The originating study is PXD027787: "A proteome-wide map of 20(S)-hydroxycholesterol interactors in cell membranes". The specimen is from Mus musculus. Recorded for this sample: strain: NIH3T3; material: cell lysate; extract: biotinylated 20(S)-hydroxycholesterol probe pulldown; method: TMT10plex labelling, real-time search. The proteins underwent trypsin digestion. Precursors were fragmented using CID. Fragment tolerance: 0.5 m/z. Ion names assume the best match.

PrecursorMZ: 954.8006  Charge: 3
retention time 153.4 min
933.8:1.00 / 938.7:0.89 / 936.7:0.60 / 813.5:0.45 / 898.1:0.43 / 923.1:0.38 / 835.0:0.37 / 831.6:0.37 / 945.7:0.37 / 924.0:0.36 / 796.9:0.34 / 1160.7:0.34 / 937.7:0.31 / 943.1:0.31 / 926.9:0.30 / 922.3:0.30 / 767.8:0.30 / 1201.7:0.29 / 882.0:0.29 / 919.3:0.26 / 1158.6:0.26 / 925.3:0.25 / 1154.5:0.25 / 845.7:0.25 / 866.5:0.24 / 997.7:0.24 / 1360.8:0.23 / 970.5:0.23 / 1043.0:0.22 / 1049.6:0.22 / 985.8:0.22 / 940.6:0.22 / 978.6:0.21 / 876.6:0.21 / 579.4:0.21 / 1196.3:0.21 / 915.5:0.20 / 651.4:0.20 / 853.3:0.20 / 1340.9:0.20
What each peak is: {"651.4": "y_3 +FQK[+229.1629]", "866.5": "y_5 +TN", "1201.7": "y_8 +DYG", "933.8": "y_14 2+", "997.7": "b_6", "1160.7": "b_7 +Y", "1360.8": "b_9 +AE", "831.6": "b_12 2+ +SDV", "970.5": "b_14 2+ +DY", "1049.6": "b_16 2+ +GT", "579.4": "a_3"}
Shortlist:
  [+229.1629]-ETFNLYYAESDVDYGTNFQK[+229.1629] [probable, 90%]
Modified residues: a TMT 6/10/11-plex tag on the N-terminus and a TMT 6/10/11-plex tag on K20
Chemical formula: C125[13C]8H190N26[15N]2O42
Cleavages seen: 8 of 19
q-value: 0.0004